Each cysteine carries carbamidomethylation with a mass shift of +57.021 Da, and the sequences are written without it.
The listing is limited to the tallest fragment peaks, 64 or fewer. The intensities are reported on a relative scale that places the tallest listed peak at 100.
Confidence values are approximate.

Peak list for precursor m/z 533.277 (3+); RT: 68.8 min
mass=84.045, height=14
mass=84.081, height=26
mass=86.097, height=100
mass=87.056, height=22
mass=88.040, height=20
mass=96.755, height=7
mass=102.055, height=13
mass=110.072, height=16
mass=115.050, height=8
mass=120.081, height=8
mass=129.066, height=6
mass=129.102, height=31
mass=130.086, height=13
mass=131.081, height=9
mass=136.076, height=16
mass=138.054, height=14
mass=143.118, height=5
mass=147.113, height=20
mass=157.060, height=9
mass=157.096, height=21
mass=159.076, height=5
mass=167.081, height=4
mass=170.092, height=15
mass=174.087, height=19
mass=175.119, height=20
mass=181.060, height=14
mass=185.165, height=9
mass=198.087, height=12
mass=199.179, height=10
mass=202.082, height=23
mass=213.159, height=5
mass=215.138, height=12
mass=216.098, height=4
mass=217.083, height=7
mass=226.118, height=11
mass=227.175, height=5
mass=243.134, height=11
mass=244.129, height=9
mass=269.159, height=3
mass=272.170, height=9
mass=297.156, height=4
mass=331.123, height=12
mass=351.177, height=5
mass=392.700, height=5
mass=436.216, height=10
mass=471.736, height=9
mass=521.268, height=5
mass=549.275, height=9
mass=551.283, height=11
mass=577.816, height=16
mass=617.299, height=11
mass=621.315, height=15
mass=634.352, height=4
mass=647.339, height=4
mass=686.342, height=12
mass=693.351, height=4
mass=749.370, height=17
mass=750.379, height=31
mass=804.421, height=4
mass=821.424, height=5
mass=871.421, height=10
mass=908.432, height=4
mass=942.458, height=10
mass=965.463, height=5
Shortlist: {"NSEIIVASHNEGTVK": "99%"}
Calculated mass: 1596.8107 Da
Bond coverage: 9 of 14
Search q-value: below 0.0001
From protein: Proline dehydrogenase (TRIADDRAFT_1010, B3S1L1)
Position in protein: 435-449
Precursor neutral mass: 1596.809 Da
Order taken from the database: N1-S2, N10-V14
Fragment ions:
immonium L/I 86.097
y(1)-H2O 129.102
immonium K-NH3 84.081
b(2) 202.082
a(1) 87.056
y(1) 147.113
a(2) 174.087
immonium H 110.072
y(11)^2 577.816
immonium E-H2O 84.045
y(1)-NH3 130.086
immonium E 102.055
b(3) 331.123
b(12)-H2O^2 617.299
y(9) 942.458
y(8)^2 436.216
y(8) 871.421
y(9)^2 471.736
y(10)^2 521.268
y(7)^2 392.700
y(12)^2 634.352
y(6) 647.339

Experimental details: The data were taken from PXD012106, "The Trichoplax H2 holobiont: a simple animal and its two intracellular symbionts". The sample derives from Trichoplax sp. H2. Enzyme used for proteolysis: trypsin. The fragmentation method was HCD, and the measurements were made on Q Exactive.